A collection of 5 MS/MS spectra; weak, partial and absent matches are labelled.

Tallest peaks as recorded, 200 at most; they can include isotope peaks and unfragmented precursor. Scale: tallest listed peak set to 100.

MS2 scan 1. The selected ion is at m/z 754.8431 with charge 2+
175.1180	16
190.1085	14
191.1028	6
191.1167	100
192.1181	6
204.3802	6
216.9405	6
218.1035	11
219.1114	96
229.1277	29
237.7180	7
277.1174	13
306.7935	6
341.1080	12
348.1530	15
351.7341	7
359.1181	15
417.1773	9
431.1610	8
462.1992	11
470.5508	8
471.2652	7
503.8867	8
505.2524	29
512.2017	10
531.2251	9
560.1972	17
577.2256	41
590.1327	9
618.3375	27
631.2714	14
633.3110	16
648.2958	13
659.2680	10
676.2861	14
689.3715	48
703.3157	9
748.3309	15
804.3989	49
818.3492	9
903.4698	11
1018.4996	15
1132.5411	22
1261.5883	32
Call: unknown
Precursor neutral mass: 1507.672 Da

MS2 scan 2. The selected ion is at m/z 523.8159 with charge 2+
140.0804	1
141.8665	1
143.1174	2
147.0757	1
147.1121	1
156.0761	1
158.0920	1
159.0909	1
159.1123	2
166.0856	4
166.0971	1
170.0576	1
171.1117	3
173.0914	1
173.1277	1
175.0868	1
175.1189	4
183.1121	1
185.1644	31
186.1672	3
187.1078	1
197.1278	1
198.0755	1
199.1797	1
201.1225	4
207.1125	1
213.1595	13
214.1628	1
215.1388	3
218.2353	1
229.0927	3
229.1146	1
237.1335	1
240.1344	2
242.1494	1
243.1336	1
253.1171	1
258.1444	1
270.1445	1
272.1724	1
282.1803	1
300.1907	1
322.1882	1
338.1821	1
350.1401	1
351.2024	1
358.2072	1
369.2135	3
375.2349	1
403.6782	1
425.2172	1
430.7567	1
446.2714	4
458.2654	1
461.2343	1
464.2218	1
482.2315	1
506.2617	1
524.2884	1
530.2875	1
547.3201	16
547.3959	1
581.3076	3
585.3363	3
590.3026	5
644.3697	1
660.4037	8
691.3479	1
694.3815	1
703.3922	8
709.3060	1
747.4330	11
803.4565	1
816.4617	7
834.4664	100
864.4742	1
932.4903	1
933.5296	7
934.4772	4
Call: no reliable match
Precursor neutral mass: 1045.617 Da

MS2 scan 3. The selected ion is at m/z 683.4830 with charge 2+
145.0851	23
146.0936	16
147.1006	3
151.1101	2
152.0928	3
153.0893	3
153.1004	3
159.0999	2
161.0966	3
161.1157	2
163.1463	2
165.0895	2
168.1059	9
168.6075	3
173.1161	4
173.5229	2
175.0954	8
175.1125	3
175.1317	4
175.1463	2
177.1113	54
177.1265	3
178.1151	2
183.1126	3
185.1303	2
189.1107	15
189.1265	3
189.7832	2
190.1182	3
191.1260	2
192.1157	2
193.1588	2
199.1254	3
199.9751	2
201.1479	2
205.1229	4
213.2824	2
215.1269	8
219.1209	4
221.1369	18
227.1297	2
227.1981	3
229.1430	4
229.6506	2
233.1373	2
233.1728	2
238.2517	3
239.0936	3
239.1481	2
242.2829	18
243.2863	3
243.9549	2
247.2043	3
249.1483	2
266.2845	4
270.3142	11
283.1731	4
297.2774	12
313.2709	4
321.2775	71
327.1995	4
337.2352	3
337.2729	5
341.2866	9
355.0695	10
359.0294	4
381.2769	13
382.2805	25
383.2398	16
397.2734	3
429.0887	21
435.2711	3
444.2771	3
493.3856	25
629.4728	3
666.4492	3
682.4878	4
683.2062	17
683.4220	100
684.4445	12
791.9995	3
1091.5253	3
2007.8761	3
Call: no peptide assigned
Precursor neutral mass: 1364.951 Da

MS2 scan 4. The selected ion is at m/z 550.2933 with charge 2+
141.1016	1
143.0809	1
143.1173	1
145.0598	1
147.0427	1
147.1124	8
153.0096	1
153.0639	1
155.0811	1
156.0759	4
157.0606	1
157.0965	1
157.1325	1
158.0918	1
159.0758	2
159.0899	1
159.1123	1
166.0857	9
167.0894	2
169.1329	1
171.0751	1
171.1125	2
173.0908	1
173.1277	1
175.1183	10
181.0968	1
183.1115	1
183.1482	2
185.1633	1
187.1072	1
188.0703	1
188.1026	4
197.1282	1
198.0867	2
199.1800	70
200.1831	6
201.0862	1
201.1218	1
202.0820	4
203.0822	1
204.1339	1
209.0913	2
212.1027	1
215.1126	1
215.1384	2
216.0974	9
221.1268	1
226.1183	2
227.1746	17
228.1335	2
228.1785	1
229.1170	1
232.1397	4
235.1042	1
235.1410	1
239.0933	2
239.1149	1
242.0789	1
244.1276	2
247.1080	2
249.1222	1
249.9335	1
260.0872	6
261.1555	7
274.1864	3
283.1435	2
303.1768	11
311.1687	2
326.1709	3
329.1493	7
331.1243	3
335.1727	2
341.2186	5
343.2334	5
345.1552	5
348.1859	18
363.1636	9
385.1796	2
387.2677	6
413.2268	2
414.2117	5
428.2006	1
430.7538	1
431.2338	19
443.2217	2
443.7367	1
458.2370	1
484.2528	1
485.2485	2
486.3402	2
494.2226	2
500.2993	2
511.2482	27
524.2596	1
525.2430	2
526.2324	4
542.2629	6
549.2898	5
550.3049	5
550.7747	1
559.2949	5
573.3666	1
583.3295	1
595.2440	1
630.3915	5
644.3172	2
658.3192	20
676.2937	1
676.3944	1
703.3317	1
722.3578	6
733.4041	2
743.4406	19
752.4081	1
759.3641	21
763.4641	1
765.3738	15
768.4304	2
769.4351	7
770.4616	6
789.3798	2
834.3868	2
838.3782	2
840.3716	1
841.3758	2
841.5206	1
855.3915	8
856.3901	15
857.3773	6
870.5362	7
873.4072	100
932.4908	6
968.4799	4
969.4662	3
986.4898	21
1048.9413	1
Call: unknown
Precursor neutral mass: 1098.572 Da

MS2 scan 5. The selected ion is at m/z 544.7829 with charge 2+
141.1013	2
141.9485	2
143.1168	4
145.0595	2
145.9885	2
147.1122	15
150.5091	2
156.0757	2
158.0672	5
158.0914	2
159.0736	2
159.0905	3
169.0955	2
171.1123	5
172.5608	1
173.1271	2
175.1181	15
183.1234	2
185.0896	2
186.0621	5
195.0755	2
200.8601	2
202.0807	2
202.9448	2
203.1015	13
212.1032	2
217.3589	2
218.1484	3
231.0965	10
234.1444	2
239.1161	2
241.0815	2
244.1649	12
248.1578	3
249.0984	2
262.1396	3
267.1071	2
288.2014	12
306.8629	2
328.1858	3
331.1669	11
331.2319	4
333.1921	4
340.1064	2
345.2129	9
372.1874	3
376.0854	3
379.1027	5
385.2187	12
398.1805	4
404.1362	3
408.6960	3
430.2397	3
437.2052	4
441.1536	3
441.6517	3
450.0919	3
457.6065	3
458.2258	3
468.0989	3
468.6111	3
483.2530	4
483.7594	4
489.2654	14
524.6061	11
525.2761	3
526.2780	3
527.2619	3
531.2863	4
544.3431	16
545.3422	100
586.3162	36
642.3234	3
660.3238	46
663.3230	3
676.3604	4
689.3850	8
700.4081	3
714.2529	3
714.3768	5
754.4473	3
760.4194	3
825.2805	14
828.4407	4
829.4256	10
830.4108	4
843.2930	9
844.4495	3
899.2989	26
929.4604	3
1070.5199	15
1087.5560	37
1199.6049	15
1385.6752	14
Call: no confident match
Precursor neutral mass: 1087.551 Da

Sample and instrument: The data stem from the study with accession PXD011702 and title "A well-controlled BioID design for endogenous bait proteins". Derived from Homo sapiens. Digestion enzyme: trypsin. What were the spectra measured on? Q Exactive. Note that fragments of known charge are reported as if singly charged.